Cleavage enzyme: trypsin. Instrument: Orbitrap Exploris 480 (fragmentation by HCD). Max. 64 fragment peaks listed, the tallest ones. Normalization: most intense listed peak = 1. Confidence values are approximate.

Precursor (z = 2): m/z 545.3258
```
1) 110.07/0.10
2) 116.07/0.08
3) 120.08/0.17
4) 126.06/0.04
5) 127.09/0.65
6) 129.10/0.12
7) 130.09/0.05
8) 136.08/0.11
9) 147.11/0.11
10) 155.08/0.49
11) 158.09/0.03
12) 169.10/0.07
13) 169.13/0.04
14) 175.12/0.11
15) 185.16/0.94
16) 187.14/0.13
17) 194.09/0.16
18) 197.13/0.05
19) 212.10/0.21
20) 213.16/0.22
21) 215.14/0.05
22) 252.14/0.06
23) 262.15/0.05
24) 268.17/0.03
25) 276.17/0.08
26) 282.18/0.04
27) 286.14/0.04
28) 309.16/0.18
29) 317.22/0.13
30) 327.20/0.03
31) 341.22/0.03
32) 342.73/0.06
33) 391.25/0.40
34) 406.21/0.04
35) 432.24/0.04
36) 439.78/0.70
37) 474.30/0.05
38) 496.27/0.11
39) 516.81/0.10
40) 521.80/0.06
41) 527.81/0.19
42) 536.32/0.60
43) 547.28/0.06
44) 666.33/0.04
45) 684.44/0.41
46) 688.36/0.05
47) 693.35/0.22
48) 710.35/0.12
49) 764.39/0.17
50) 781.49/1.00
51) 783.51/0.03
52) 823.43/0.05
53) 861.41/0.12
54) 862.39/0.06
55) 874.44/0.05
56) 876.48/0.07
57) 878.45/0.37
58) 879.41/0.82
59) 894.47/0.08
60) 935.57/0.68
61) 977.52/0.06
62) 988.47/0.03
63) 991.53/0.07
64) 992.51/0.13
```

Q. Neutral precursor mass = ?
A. M = (m/z − 1.00728) × 2 = 1088.637 Da.

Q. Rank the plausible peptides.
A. GPGPPPLLVSR [near certain, 99%]

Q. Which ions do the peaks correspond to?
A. {"175.12": "y1 +R", "262.15": "y2 +S", "474.30": "y4 +LV", "684.44": "y6 +PL", "342.73": "y6++", "781.49": "y7 +P", "391.25": "y7++", "439.78": "y8++ +P", "935.57": "y9 +G", "516.81": "y10++ +P", "155.08": "b2 +GP", "212.10": "b3 +G", "309.16": "b4 +P", "406.21": "b5 +P", "158.09": "y1-NH3", "194.09": "b3-H2O", "127.09": "a2", "536.32": "parent-H2O++", "185.16": "internal LV-CO", "213.16": "internal LV", "252.14": "internal PGP"}

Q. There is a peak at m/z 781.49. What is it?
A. The signal at m/z 781.49 corresponds to y7, namely the last 7 residues (PPLLVSR), charge 1+.

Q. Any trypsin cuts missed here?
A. None.